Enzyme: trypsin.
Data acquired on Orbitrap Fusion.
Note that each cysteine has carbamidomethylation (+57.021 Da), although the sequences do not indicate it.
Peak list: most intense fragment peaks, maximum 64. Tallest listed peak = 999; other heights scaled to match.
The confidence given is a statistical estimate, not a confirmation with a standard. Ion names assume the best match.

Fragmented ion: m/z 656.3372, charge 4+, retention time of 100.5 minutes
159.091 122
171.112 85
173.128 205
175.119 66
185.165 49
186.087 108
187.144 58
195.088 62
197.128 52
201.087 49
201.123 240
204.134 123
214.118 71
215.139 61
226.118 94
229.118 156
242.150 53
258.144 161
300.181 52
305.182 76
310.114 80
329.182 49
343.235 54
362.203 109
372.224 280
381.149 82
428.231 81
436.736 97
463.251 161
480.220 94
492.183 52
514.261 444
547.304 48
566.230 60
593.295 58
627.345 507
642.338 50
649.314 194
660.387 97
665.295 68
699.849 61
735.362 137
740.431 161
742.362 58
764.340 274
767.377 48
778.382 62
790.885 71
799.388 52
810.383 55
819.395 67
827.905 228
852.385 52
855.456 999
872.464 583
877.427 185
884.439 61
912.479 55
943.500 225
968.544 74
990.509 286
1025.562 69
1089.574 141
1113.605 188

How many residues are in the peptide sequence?
The peptide has 25 residues.

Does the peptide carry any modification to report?
No, none to report.

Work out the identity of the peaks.
855.46 -> b7, 627.35 -> b5, 514.26 -> b4, 990.51 -> y10, 764.34 -> y8, 201.12 -> int(DI-CO), 827.91 -> y17++, 649.31 -> y7, 877.43 -> y9, 740.43 -> b6, 463.25 -> y5, 229.12 -> int(DI), 1089.57 -> y11, 735.36 -> y15++, 204.13 -> y2, 362.20 -> y4, 186.09 -> int(GQ), 171.11 -> int(LG), 381.15 -> int(ADGH), 428.23 -> b7++, 310.11 -> int(DGH), 305.18 -> y3, 968.54 -> b8, 790.89 -> y16-NH3++, 1025.56 -> b9, 819.40 -> y17-NH3++, 195.09 -> int(GH), 699.85 -> y14++, 884.44 -> y18++, 799.39 -> y16++, 642.34 -> y13++, 767.38 -> b14++

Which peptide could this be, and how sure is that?
1. LREDILDLGQADGHVLIDGETGTGK (high)

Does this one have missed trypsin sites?
Yes: after R2 (1 in all).